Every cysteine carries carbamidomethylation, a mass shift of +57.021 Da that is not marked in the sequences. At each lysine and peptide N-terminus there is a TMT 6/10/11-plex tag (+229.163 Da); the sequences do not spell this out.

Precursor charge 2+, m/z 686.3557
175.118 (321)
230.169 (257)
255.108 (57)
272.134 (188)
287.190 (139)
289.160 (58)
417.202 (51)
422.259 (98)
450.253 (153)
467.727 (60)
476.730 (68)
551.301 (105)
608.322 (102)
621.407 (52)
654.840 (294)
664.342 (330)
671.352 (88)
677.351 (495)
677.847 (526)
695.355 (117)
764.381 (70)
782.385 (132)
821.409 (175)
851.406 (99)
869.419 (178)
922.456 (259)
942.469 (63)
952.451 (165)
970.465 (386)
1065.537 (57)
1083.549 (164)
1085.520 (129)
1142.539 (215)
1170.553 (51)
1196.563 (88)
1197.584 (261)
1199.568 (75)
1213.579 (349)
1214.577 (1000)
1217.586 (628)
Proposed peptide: GYTGSSSTINR - 0.99
PTMs: only the fixed ones; Theoretical neutral mass: 1370.6993 Da; Explained intensity: 58%; Bonds covered: 10 of 10; Protein: t-SNARE coiled-coil homology domain-containing protein (CTHT_0013500, G0S1G3); Location: 22-32; Protein's organism: Chaetomium thermophilum; Precursor neutral mass: 1370.697 Da; Residues whose order the peaks leave open: none
Fragment annotation: {"175.118": "y1", "230.169": "whole tag", "272.134": "y2-NH3", "287.190": "b1", "289.160": "y2", "422.259": "a2", "450.253": "b2", "551.301": "b3", "608.322": "b4", "677.351": "y6", "677.847": "parent-NH3++", "695.355": "b5", "764.381": "y7", "782.385": "b6", "821.409": "y8", "851.406": "b7-H2O", "869.419": "b7", "922.456": "y9", "942.469": "a8", "952.451": "b8-H2O", "970.465": "b8", "1065.537": "b9-H2O", "1083.549": "b9", "1085.520": "y10", "1197.584": "b10"}

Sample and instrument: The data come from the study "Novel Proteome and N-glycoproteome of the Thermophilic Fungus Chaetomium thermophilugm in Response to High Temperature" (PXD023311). Species: Thermochaetoides thermophila. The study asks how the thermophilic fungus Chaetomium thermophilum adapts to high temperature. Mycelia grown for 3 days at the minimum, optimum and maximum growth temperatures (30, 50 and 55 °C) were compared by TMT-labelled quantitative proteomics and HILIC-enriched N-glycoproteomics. Sample details: strain: CGMCC 3.17990; material: mycelium; medium: CCM medium; time: 3 days growth; temperature: 30, 50 and 55 °C mixed in one TMT set; fraction: 10. Protease: trypsin. Mass spectrometer: Q Exactive Plus. Fragmentation method: HCD.